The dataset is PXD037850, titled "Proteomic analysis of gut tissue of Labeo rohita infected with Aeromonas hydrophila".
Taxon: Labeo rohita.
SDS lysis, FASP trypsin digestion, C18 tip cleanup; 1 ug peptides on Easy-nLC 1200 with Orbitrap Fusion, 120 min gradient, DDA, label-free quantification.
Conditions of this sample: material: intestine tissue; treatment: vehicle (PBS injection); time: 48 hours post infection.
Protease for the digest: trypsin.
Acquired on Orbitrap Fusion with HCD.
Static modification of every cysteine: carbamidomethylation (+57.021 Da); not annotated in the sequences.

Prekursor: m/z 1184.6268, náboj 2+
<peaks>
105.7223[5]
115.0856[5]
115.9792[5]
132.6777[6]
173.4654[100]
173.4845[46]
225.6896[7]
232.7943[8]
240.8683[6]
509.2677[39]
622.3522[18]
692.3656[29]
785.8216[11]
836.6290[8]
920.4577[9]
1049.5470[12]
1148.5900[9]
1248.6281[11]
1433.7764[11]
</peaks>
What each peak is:
y6+	692.3656
b5+	509.2677
b6+	622.3522
b10+	1049.5470
ID: [-17.0265]-QGLNLLDAQLATGGIIDPIGSYR (about even, 60%)
Measured neutral mass: 2367.239 Da